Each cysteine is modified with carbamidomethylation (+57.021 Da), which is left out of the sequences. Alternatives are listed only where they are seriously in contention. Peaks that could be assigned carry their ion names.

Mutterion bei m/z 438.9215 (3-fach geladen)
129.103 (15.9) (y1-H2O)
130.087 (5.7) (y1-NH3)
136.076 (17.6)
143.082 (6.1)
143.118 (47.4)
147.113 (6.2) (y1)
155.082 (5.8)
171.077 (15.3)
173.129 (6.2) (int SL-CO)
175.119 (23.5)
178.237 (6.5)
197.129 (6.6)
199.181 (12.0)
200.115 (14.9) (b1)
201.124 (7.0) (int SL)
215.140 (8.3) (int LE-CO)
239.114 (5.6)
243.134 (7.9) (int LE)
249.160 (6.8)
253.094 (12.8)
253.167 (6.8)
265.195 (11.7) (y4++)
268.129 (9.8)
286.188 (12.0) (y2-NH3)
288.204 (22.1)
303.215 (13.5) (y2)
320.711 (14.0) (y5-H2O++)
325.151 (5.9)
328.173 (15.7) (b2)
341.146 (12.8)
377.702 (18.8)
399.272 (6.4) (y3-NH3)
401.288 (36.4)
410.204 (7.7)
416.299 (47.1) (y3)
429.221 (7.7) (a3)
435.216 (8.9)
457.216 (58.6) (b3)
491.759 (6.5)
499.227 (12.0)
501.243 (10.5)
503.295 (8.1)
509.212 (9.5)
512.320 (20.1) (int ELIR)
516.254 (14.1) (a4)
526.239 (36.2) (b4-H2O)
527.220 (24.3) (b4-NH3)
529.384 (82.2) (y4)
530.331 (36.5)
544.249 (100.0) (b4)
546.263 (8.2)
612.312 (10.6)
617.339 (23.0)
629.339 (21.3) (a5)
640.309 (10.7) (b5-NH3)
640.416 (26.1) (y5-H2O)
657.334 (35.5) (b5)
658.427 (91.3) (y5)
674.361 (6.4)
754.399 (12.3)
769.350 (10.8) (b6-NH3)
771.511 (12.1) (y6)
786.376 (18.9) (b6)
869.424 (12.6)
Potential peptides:
  [+43.0058]-RQESLELIRK (90%)
Chemical formula: C55H99N19O18 | Protein: Complement C3 (C3, Q2UVX4) | Protein positions: 1041-1050

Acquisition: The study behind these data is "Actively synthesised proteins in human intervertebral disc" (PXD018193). Sample origin: Homo sapiens. Conditions of this sample: material: nucleus pulposus; clinical group: adolescent idiopathic scoliosis (young, non-degenerated); treatment: ex vivo explant culture with heavy arginine and lysine in hypoxia (1% oxygen); time: 7 days; medium: arginine- and lysine-free alpha-MEM with 10% dialysed FBS, Arg6 and Lys4. Protease: trypsin. The instrument in this experiment was Orbitrap Fusion Lumos; ions were fragmented by HCD.